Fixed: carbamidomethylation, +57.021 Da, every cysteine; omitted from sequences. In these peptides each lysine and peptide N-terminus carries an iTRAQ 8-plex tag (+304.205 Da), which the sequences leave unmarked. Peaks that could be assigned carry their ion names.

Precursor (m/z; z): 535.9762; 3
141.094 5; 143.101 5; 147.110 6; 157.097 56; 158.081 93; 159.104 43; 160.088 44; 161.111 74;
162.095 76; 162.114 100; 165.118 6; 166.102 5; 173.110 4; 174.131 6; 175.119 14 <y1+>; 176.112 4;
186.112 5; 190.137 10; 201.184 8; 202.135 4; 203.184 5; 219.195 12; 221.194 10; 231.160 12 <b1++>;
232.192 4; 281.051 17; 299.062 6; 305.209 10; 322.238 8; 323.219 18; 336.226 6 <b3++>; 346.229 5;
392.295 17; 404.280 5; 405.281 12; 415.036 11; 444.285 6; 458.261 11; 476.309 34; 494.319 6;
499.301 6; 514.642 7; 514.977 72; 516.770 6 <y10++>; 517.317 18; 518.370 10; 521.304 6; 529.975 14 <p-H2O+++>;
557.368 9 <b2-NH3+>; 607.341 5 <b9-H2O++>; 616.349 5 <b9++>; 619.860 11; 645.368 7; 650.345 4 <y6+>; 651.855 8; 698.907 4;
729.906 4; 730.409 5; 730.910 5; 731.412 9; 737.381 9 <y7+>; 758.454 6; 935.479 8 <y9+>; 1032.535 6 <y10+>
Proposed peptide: RLPPTSSSTLSR (confidence 0.90)
Formula: C61[13C]7H120N21[15N]O22; Theoretical neutral mass: 1604.9153 Da; Explained intensity: 10%; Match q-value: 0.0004; Protein match: WW domain-containing protein (PHATRDRAFT_47710, B7G4M2); Position in protein: 13-24; Protein's organism: Phaeodactylum tricornutum; Neutral mass: 1604.907 Da; Order not fixed by the main ion series: P4-T5, S7-T9, L10-S11

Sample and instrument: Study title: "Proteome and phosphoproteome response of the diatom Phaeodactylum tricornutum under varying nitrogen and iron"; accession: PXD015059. The sample derives from Phaeodactylum tricornutum. Recorded for this sample: material: cells. The proteins were cleaved with trypsin. The data come from LTQ Orbitrap Velos.